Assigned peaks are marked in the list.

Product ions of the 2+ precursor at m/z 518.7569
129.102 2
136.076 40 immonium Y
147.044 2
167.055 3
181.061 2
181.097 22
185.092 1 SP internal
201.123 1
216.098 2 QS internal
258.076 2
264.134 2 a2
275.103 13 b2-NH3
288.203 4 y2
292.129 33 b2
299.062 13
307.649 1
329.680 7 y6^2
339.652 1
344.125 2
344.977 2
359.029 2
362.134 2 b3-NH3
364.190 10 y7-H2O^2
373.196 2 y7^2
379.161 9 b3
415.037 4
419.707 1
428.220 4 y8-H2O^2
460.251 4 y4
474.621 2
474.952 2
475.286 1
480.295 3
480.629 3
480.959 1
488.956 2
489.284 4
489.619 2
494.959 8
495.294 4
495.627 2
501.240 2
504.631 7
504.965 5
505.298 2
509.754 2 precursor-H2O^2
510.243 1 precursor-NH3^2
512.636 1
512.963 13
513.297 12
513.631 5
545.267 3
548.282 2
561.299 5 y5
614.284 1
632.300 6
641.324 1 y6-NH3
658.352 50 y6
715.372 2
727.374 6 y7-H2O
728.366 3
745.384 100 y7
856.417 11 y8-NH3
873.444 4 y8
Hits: {"YQSPTGDRI": "99%"}
Formula: C44H69N13O16
Intensity explained: 66%
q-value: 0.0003
Protein: Methyl-CpG-binding domain protein 1 (MBD1, Q9UIS9)

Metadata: The sample material stems from Homo sapiens. Experimental condition: extract: HLA-I bound peptides (immunoprecipitation). These are peptides measured without any protease digest. Fragmentation: HCD; instrument: Orbitrap Fusion Lumos.